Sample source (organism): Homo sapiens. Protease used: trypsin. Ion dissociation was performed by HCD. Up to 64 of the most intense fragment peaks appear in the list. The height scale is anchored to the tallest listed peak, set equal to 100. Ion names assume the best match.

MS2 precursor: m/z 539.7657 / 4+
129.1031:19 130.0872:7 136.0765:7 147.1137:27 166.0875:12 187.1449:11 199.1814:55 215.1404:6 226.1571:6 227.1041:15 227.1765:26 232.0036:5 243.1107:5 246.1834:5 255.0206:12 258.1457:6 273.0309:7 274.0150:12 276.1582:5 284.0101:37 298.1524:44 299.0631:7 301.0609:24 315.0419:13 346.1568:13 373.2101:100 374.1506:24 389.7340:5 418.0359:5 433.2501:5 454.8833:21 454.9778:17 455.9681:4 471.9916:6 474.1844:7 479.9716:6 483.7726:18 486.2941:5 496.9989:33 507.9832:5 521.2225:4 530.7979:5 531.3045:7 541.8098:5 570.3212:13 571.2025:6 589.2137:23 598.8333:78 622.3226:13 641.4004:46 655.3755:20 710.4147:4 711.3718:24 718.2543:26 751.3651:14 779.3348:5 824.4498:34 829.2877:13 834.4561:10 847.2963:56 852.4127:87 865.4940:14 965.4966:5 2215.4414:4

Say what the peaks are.
y1 +K (147.1137); y2 +E (276.1582); y3 +P (373.2101); y4 +I (486.2941); y9(2+) (541.8098); y10(2+) +G (570.3212); y11(2+) +G (598.8333); y12(2+) +I (655.3755); b4 (474.1844); b5 +D (589.2137); b6 +E (718.2543); b7 +E (847.2963); b14(2+) (779.3348); y1-H2O (129.1031); y1-NH3 (130.0872); y2-H2O (258.1457); y6-H2O (710.4147); b2-NH3 (227.1041); b5-H2O (571.2025); b7-H2O (829.2877)

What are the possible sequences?
KDDDDEEIGGPKEELIPEK
Match probability: 0.99